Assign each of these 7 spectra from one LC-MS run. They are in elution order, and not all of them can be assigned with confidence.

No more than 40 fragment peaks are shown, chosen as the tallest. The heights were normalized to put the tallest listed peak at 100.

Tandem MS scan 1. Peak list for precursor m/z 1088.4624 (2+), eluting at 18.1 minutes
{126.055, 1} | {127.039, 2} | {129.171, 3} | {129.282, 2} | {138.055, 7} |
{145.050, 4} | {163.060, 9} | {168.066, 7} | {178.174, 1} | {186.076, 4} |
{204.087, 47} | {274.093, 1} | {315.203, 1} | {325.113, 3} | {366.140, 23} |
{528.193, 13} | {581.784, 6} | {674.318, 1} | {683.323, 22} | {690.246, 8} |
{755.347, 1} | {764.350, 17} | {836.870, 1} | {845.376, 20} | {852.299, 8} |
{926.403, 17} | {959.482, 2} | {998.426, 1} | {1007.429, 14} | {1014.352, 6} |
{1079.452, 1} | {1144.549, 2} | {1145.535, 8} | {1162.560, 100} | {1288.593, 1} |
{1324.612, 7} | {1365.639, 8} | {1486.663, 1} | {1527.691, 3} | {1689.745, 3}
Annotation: no assignments
Peptide candidates: no peptide assigned

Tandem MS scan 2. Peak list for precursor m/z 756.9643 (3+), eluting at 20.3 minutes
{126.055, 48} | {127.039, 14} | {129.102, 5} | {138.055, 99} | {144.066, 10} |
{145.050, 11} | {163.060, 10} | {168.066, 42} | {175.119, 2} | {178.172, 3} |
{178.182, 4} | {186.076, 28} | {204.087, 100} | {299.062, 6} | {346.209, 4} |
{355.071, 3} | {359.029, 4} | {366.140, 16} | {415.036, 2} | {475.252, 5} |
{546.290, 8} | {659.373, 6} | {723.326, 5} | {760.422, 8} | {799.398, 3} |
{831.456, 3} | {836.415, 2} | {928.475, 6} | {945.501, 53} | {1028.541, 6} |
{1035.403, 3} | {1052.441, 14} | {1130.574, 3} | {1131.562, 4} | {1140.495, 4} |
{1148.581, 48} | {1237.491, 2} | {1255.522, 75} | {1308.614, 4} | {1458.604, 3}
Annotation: no assignments
Peptide candidates: no reliable match

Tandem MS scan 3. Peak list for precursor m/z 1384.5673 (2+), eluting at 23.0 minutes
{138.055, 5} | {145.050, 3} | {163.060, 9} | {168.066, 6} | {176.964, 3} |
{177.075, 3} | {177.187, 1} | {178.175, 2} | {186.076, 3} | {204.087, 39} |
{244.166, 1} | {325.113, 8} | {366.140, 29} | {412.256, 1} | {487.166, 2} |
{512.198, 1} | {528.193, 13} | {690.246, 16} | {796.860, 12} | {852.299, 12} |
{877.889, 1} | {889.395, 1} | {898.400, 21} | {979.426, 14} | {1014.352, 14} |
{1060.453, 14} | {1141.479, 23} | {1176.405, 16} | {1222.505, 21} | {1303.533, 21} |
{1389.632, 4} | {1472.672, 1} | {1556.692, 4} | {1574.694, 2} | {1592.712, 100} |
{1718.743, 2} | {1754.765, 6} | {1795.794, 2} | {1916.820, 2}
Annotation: 244.166 [y2], 412.256 [y4], 1060.453 [y10], 138.055 [ox HexNAc fragment], 168.066 [ox HexNAc-2H2O], 186.076 [ox HexNAc-H2O], 204.087 [ox HexNAc], 366.140 [ox HexHexNAc], 528.193 [ox Hex2HexNAc], 796.860 [Y1++], 898.400 [Y2++], 979.426 [Y3++], 1141.479 [Y5++], 1389.632 [Y0], 1592.712 [Y1], 1795.794 [Y2]
Peptide candidates: {"VETGENC(+57.02)TSPAPK carrying about 1378 Da of N-glycan of unsettled composition": "90%"}

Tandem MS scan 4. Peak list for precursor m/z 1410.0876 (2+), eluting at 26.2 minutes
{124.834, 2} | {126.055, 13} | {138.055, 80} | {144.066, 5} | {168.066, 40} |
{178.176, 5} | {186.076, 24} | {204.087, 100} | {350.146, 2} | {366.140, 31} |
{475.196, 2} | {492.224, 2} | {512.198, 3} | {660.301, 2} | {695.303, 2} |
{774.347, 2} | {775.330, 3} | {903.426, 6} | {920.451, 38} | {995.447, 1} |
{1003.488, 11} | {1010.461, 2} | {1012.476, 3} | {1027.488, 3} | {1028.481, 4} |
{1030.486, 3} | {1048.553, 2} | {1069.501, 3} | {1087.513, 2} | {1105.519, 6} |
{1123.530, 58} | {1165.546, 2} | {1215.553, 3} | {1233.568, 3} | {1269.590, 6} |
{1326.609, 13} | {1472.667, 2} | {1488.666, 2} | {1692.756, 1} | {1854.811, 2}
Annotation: 492.224 [y4], 660.301 [b6], 774.347 [b7], 475.196 [y4-NH3], 138.055 [ox HexNAc fragment], 144.066 [ox HexNAc fragment], 168.066 [ox HexNAc-2H2O], 186.076 [ox HexNAc-H2O], 204.087 [ox HexNAc], 366.140 [ox HexHexNAc], 512.198 [ox HexHexNAcFuc], 920.451 [Y0], 1123.530 [Y1], 1269.590 [Y1+Fuc], 1326.609 [Y2], 1472.667 [Y2+Fuc], 1488.666 [Y3]
Peptide candidates: {"LSVEC(+57.02)ANK carrying about 1899 Da of N-glycan of unsettled composition": "90%"}

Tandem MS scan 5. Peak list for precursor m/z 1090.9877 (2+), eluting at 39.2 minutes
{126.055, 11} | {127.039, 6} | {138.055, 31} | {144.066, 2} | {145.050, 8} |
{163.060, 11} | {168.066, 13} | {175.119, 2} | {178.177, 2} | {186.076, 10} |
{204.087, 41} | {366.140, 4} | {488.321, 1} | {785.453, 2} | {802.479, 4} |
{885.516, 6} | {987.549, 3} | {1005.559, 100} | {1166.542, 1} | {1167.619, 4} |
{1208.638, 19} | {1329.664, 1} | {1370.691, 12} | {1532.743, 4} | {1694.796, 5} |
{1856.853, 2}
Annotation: 175.119 [y1], 488.321 [y4], 138.055 [ox HexNAc fragment], 144.066 [ox HexNAc fragment], 168.066 [ox HexNAc-2H2O], 186.076 [ox HexNAc-H2O], 204.087 [ox HexNAc], 366.140 [ox HexHexNAc], 802.479 [Y0], 1005.559 [Y1], 1208.638 [Y2], 1370.691 [Y3], 1532.743 [Y4], 1694.796 [Y5]
Peptide candidates: {"SN(+1378.48)ISILR": "90%"}

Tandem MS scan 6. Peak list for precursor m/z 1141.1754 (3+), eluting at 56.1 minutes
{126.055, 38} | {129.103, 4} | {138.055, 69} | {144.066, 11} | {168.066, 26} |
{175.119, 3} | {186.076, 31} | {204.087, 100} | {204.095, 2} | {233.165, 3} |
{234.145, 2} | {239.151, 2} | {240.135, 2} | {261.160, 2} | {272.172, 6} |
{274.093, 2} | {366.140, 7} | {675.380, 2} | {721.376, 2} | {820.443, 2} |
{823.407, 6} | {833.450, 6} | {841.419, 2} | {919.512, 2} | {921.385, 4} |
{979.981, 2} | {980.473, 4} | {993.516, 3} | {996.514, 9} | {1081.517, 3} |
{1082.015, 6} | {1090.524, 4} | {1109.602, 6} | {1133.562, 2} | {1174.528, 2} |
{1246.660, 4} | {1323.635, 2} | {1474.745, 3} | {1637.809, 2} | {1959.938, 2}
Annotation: no assignments
Peptide candidates: no reliable match

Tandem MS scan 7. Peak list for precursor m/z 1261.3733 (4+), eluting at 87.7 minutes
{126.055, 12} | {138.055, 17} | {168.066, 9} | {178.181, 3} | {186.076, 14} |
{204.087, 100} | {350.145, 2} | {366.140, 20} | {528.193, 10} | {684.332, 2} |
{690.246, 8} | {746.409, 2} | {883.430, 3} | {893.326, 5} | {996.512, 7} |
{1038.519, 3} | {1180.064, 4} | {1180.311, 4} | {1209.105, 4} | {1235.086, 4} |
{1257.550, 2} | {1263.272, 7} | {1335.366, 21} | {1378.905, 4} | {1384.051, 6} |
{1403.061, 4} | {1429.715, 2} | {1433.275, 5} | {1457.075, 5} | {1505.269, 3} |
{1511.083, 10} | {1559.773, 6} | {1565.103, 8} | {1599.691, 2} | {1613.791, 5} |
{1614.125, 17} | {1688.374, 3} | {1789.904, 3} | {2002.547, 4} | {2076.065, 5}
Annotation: no assignments
Peptide candidates: unidentified

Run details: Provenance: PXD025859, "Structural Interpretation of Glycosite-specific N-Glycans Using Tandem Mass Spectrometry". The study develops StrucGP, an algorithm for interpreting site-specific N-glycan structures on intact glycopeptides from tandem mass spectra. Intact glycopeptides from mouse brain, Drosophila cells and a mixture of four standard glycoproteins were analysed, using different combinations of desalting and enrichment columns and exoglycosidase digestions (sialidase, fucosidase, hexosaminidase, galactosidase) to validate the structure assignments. Proteins reduced (DTT), alkylated (iodoacetamide), trypsin digested twice, desalted on C18/HLB; intact glycopeptides enriched by Oasis MAX and/or ZIC-HILIC in different orders; some treated with exoglycosidases; LC-MS/MS on Orbitrap Fusion Lumos with stepped collision energy. Experimental condition: organism: Mus musculus; material: brain; treatment: untreated; extract: MAX glycopeptide enrichment. The protease used was trypsin. Acquisition: HCD on Orbitrap Fusion Lumos.